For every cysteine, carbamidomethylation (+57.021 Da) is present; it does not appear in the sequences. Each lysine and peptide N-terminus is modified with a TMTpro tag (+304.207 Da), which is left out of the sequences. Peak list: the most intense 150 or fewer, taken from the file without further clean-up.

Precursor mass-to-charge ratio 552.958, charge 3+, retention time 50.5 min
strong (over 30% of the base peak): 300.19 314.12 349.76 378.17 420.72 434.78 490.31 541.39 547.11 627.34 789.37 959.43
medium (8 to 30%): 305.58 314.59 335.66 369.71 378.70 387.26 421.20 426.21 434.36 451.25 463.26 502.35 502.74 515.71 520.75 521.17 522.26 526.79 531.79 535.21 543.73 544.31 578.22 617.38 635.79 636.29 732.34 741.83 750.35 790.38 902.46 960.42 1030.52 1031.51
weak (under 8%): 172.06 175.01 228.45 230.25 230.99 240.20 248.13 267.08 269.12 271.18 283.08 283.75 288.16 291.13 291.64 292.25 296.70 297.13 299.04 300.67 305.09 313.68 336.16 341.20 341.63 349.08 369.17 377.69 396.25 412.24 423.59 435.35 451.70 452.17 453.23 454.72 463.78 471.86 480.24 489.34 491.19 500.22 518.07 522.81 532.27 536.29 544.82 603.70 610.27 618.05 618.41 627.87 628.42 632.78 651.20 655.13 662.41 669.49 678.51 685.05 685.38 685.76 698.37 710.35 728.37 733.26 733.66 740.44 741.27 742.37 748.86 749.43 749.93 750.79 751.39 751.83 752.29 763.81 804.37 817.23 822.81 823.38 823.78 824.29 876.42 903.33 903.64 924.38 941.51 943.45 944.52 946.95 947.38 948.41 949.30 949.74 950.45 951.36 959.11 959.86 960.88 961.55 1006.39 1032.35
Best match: ANHAGLGDDDVLR
Posterior probability: 99%
Modifications: only the fixed ones; Monoisotopic mass: 1655.8552 Da; Intensity explained: 59%; Cleavages seen: 11 of 12
Ions assigned:
y2: 288.16
b3++: 314.12
b4++: 349.76
b5++: 378.17
y3: 387.26
b6-NH3++ or b6-H2O++: 426.21
b6++: 434.78
y8++: 451.70
b7++: 463.26
y9++: 480.24
b2: 490.31
b2 iso1: 491.19
y4: 502.35
y10++: 515.71
b8++: 520.75
precursor-H2O+++: 547.11
b9++: 578.22
b3-NH3: 610.27
y5: 617.38
b3: 627.34
b10++: 635.79
b4: 698.37
y6: 732.34
y6 iso1: 733.26
b12++: 741.83
y7: 789.37
y7 iso1: 790.38
y8: 902.46
y8 iso1: 903.33
y9: 959.43
y10: 1030.52
y10 iso1: 1031.51

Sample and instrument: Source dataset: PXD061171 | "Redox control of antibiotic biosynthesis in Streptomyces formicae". The biological source of the sample is Streptomyces formicae. Recorded for this sample: material: whole-cell biomass; medium: SFM agar; time: 5 days growth. Peptides were generated by digestion with trypsin. The spectra come from Orbitrap Eclipse, and fragmentation was by CID. Low-resolution MS/MS; allow 0.5 m/z on fragment masses.